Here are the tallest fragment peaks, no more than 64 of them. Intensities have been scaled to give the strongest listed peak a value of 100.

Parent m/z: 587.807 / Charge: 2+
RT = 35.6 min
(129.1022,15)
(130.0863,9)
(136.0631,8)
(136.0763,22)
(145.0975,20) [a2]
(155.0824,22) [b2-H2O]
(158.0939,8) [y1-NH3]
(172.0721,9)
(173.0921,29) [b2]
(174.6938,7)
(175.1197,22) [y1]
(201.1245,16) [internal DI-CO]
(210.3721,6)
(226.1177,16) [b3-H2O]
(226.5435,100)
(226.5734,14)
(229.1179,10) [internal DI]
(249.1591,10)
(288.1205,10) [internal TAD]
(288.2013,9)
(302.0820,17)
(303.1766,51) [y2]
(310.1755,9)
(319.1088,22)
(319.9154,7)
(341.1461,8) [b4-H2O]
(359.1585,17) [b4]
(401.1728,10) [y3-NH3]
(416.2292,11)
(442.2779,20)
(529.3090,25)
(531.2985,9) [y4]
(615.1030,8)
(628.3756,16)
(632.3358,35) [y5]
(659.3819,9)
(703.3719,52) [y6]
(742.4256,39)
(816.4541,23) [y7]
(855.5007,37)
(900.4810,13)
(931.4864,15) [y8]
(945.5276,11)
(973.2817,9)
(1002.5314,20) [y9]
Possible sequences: {"ATADIATLDQR": "secure, 99%"}
Modifications: none | Calculated monoisotopic mass: 1173.5990 Da | Cleavages seen: 8 of 10 | Protein match: Histone acetyltransferase type B catalytic subunit (FOMPIDRAFT_1037478, S8FAF4) | Stretches of unproven order: A1-T2, L8-D9

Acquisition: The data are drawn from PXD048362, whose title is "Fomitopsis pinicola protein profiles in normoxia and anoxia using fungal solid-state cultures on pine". The sample analysed here came from Fomitopsis pinicola. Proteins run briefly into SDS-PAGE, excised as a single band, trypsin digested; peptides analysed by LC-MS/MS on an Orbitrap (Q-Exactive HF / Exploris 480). Proteins were cut into peptides with trypsin. The instrument was Orbitrap Exploris 480.